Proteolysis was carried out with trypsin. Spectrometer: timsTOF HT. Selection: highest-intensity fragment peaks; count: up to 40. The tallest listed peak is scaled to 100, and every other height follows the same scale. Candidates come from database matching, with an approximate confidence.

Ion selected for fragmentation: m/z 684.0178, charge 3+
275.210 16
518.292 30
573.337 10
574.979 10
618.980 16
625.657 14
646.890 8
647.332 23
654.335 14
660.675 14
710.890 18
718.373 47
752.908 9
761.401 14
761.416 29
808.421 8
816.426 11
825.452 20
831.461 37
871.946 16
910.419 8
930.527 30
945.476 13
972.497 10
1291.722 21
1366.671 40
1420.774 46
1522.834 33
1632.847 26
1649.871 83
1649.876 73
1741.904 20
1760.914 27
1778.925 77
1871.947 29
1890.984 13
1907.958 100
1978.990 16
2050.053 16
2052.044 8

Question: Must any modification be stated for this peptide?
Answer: No modification to report.

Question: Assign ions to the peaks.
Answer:
275.21: y2
518.29: y5
647.33: y6
718.37: y7
831.46: y8
930.53: y9
1291.72: y12
1420.77: y13
710.89: y13 2+
761.42: y14 2+
1649.88: y15
825.45: y15 2+
1778.93: y16
1907.96: y17
1978.99: y18
752.91: y14-NH3 2+
1632.85: y15-NH3
816.43: y15-H2O 2+
1760.91: y16-H2O
945.48: y17-H2O 2+

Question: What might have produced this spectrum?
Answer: AAEEQTEFTIVLAEAGDKK, probability 99%

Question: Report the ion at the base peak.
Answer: At m/z 1907.958: y17, corresponding to the last 17 residues (EEQTEFTIVLAEAGDKK), charge 1+.

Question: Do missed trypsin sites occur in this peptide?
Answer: 1 skipped, after K18.